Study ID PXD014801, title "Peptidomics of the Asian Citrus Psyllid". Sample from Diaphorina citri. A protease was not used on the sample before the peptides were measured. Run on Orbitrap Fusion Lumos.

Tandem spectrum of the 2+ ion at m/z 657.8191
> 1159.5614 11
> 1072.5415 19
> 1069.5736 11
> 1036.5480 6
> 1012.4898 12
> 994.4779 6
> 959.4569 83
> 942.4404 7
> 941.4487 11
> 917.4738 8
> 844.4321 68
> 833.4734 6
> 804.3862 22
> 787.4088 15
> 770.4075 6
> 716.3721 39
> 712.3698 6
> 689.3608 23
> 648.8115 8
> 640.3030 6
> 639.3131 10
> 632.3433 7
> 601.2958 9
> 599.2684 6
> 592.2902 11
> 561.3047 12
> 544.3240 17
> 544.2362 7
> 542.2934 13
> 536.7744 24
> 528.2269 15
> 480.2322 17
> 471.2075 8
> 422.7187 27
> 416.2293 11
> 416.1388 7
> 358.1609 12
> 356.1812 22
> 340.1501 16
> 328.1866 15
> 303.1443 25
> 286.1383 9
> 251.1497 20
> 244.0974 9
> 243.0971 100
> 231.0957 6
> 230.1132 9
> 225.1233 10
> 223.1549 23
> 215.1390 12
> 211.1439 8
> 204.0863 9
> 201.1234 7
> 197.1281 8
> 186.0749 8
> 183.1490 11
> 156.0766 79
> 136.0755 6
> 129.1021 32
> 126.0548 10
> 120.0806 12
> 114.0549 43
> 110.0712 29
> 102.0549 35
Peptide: [+42.0106]-AELDGAGDKLFH
Match probability: 0.99
Lower-ranked matches: -
Mods: acetylation on the N-terminus; Monoisotopic mass: 1313.6252 Da; Mass error: -1.2 ppm; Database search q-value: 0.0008; Source protein: alpha-glucosidase (LOC103512673, A0A3Q0J085); Residues: 2-13; Species: Diaphorina citri; Measured neutral mass: 1313.624 Da
Assigned peaks:
> 1159.5614 11 [b11]
> 1072.5415 19 [y10]
> 1069.5736 11 [none]
> 1036.5480 6 [none]
> 1012.4898 12 [b10]
> 994.4779 6 [b10-H2O]
> 959.4569 83 [y9]
> 942.4404 7 [none]
> 941.4487 11 [y9-H2O]
> 917.4738 8 [none]
> 844.4321 68 [y8]
> 833.4734 6 [none]
> 804.3862 22 [none]
> 787.4088 15 [y7]
> 770.4075 6 [none]
> 716.3721 39 [y6]
> 712.3698 6 [none]
> 689.3608 23 [none]
> 648.8115 8 [precursor-H2O++]
> 640.3030 6 [none]
> 639.3131 10 [none]
> 632.3433 7 [none]
> 601.2958 9 [y11++]
> 599.2684 6 [b6]
> 592.2902 11 [y11-H2O++]
> 561.3047 12 [none]
> 544.3240 17 [y4]
> 544.2362 7 [none]
> 542.2934 13 [none]
> 536.7744 24 [y10++]
> 528.2269 15 [b5]
> 480.2322 17 [y9++]
> 471.2075 8 [b4]
> 422.7187 27 [y8++]
> 416.2293 11 [y3]
> 416.1388 7 [none]
> 358.1609 12 [internal ELD]
> 356.1812 22 [b3]
> 340.1501 16 [internal ELD-H2O]
> 328.1866 15 [a3]
> 303.1443 25 [y2]
> 286.1383 9 [internal LDG]
> 251.1497 20 [none]
> 244.0974 9 [none]
> 243.0971 100 [b2]
> 231.0957 6 [none]
> 230.1132 9 [none]
> 225.1233 10 [none]
> 223.1549 23 [none]
> 215.1390 12 [none]
> 211.1439 8 [none]
> 204.0863 9 [none]
> 201.1234 7 [none]
> 197.1281 8 [none]
> 186.0749 8 [none]
> 183.1490 11 [none]
> 156.0766 79 [y1]
> 136.0755 6 [none]
> 129.1021 32 [none]
> 126.0548 10 [none]
> 120.0806 12 [immonium F]
> 114.0549 43 [b1]
> 110.0712 29 [immonium H]
> 102.0549 35 [immonium E]